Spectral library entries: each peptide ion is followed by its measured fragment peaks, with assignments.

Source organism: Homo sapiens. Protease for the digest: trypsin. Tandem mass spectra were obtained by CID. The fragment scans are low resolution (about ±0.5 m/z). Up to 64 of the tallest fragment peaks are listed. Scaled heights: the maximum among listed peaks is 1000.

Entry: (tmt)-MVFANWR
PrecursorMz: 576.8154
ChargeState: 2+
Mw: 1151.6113
masses: [230.19, 248.26, 333.18, 344.00, 361.20, 362.17, 376.35, 383.05, 432.35, 440.89, 458.17, 460.24, 491.20, 492.34, 503.28, 504.43, 514.10, 520.01, 532.46, 533.53, 534.62, 537.47, 544.22, 546.33, 548.21, 551.29, 552.15, 553.70, 554.72, 555.47, 556.64, 557.70, 558.85, 559.49, 560.36, 561.36, 562.16, 565.26, 565.89, 567.93, 570.60, 591.25, 607.31, 613.06, 628.73, 635.17, 647.57, 678.33, 689.39, 693.23, 695.42, 741.10, 792.31, 793.34, 905.46, 923.41, 950.27, 978.54, 994.51, 995.40, 996.36, 997.41, 998.45, 999.36]
heights: [329, 128, 125, 178, 411, 83, 236, 100, 105, 161, 103, 430, 91, 80, 90, 92, 77, 134, 82, 90, 119, 193, 214, 133, 154, 133, 79, 166, 81, 102, 100, 103, 94, 111, 296, 82, 129, 80, 81, 620, 177, 107, 254, 154, 115, 97, 90, 348, 82, 331, 117, 83, 1000, 341, 152, 209, 84, 124, 191, 283, 193, 366, 485, 138]
assignment: [null, null, "a1", null, "y2 or b1", null, null, null, null, null, "y3-NH3", "b2", null, null, null, null, null, null, null, null, null, null, null, "y4", null, null, null, null, null, null, null, null, null, null, null, null, null, null, null, "precursor-H2O++", null, null, "b3", null, null, null, null, "b4", null, "y5", null, null, "y6", "y6 13C", null, null, null, "b6", null, null, null, null, null, null]
Assignment confidence: confident, 98%

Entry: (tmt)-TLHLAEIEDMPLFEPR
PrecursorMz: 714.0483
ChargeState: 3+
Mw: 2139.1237
masses: [272.25, 273.22, 291.41, 347.90, 376.28, 379.94, 383.53, 401.34, 433.72, 444.29, 445.37, 447.95, 490.58, 504.49, 505.45, 548.20, 554.98, 569.07, 575.99, 579.15, 581.28, 582.24, 621.77, 626.68, 639.86, 661.24, 664.32, 670.34, 678.11, 679.19, 692.18, 694.42, 702.99, 725.87, 740.70, 758.35, 759.41, 760.46, 765.48, 782.48, 791.10, 797.03, 797.85, 826.01, 856.58, 870.79, 889.42, 890.40, 891.47, 894.34, 895.59, 935.01, 935.82, 941.04, 1004.49, 1005.48, 1006.55, 1007.56, 1133.44, 1134.72, 1246.64, 1247.56, 1382.73, 1383.65]
heights: [70, 21, 51, 70, 19, 48, 90, 50, 18, 27, 18, 419, 74, 171, 18, 42, 28, 312, 39, 20, 63, 23, 29, 1000, 26, 28, 32, 19, 109, 22, 447, 29, 41, 27, 34, 421, 208, 26, 23, 92, 21, 75, 33, 31, 28, 119, 88, 105, 26, 23, 18, 121, 99, 52, 121, 77, 22, 19, 81, 114, 22, 25, 21, 21]
assignment: ["y2", null, null, null, null, null, "b5++", null, null, "b2", null, "b6++", null, "b7++", null, "y4", null, "b8++", null, null, "b3", "b3 13C", null, "b9++", null, "y5", null, null, null, null, "b10++", "b4", null, null, null, "y6", "y6 13C", null, "b5", null, null, "b12++", null, null, null, "b13++", "y7", null, null, "b6", null, "b14++", null, null, "y8", "y8 13C", null, null, "y9", null, "y10", null, "b10", "b10 13C"]
Assignment confidence: confident, 99%

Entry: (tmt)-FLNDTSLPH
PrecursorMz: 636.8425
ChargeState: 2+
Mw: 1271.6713
masses: [207.11, 230.28, 235.11, 236.09, 253.18, 254.12, 329.31, 366.34, 376.27, 377.29, 422.33, 423.00, 436.34, 445.33, 490.30, 501.79, 504.31, 505.32, 547.16, 550.28, 554.35, 555.46, 559.33, 601.66, 604.50, 605.67, 606.62, 613.98, 614.91, 615.77, 618.81, 619.51, 622.26, 625.09, 628.03, 645.33, 681.83, 702.25, 703.00, 719.32, 720.30, 790.46, 818.37, 820.44, 850.89, 875.86, 876.83, 877.79, 889.39, 890.43, 907.43, 908.47, 931.66, 943.41, 944.63, 992.57, 993.59, 1002.51, 1003.57, 1019.88, 1020.58, 1021.61, 1115.59, 1117.46]
heights: [14, 32, 336, 29, 427, 41, 21, 20, 25, 20, 12, 12, 60, 40, 19, 23, 14, 17, 19, 11, 193, 38, 21, 16, 19, 15, 13, 20, 11, 13, 19, 14, 10, 23, 204, 12, 10, 22, 16, 265, 67, 14, 12, 29, 40, 15, 11, 11, 80, 24, 135, 51, 13, 11, 55, 60, 23, 201, 71, 30, 1000, 390, 18, 13]
assignment: [null, null, "y2-H2O", null, "y2", null, null, null, null, null, null, null, null, null, null, null, null, null, null, null, "y5", "y5 13C", null, null, null, null, null, null, null, null, null, null, null, null, "precursor-H2O++", null, null, null, null, "b4", "b4 13C", null, null, "b5", null, null, null, null, "b6-H2O", null, "b6", "b6 13C", null, null, null, "a7", null, "b7-H2O", null, null, "b7", "b7 13C", null, null]
Assignment confidence: confident, 99%